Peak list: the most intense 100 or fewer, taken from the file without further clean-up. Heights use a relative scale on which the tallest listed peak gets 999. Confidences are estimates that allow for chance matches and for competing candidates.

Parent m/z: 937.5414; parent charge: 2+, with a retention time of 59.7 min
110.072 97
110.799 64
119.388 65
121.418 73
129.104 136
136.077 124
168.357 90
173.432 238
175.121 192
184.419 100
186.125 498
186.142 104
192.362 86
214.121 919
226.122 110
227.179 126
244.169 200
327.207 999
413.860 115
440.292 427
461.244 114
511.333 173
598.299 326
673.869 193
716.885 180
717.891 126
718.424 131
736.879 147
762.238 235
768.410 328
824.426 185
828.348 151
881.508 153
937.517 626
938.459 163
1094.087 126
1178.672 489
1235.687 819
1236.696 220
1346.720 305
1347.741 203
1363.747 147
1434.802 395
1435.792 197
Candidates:
- NVILAQGPSLIGIHANEK [0.99]
Calculated mass: 1873.0421 Da
Error: +13.9 ppm
Matched intensity: 62%
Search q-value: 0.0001
Residues the ladder does not order: N1-V2, P8-I11, G12-I13, A15-K18
Matched peaks: 327.21 b3 | 214.12 b2 | 1235.69 y12 | 186.13 a2 | 1178.67 y11 | 440.29 b4 | 1434.80 y14 | 768.41 y7 | 598.30 y5 | 1346.72 y13-NH3 | 1236.70 y12 iso1 | 673.87 y13-NH3^2 | 511.33 b5 | 1363.75 y13 | 129.10 y1-H2O | 227.18 internal IL | 461.24 y4 | 110.07 Imm-H

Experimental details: Cleaved with trypsin. Instrument and fragmentation method: Orbitrap Fusion, HCD.